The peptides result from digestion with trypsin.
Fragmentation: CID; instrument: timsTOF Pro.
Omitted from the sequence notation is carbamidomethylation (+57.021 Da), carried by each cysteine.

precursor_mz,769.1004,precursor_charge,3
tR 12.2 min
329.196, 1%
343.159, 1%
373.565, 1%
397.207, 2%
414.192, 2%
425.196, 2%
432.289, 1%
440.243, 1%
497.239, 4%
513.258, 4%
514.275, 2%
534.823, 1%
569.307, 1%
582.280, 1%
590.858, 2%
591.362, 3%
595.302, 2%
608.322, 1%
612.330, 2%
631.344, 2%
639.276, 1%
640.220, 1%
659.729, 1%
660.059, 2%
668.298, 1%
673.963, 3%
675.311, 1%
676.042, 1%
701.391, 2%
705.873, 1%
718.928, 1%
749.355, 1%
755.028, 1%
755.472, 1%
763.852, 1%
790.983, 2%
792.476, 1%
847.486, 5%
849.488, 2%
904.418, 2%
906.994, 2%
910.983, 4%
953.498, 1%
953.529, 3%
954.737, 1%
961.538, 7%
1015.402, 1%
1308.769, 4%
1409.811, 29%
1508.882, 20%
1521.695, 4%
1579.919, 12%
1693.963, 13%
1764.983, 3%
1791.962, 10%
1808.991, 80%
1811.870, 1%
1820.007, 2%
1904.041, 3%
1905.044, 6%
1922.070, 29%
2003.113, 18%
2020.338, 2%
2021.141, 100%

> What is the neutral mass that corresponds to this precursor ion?
Using (m/z − 1.00728) × 3, the mass is 2304.279 Da.

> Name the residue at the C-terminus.
K, that is, lysine.

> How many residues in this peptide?
Peptide length = 20 residues.

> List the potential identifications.
QRVLDNAVTQIRPLQQQGIK - firm, 99%

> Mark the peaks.
2021.141: y18
1808.991: y16
1409.811: y12
1922.070: y17
1508.882: y13
2003.113: y18-H2O
1693.963: y15
1579.919: y14
1791.962: y16-NH3
961.538: y17 2+
1905.044: y17-NH3
847.486: y15 2+
1308.769: y11
590.858: y10 2+
701.391: y6
343.159: LDN internal

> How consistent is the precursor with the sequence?
The expected m/z is 769.1081, making the error -10.1 ppm.